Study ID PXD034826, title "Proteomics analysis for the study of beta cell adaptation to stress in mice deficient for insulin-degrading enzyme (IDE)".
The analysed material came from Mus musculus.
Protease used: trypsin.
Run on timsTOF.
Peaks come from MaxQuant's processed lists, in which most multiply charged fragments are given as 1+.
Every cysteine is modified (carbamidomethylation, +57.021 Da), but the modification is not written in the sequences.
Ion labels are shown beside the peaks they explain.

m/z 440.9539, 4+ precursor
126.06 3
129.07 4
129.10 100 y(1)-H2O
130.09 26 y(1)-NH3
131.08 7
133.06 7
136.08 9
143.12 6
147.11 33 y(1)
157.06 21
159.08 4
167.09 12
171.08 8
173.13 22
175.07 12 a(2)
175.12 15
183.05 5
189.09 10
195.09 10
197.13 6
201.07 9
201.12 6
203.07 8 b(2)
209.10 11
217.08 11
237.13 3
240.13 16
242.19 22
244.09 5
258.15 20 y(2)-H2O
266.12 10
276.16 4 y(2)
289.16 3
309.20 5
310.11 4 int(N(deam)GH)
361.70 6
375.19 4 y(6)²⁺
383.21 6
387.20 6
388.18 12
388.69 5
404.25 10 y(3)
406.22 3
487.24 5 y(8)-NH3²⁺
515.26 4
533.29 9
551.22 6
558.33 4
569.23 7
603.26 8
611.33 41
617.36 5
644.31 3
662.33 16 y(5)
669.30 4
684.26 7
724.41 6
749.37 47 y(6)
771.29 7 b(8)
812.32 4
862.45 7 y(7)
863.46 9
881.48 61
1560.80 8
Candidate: SN(deam)GHTSADQLSEEKEK
Confidence: very likely
Elemental formula: C70H113N21O32; Backbone bonds with an ion: 8 of 15; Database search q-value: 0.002; Protein: Ras-related protein Rab-27A (Rab27a, Q9ERI2); Protein's organism: Mus musculus; Measured neutral mass: 1759.786 Da; Residues whose order the peaks leave open: S1-N2, G3-D8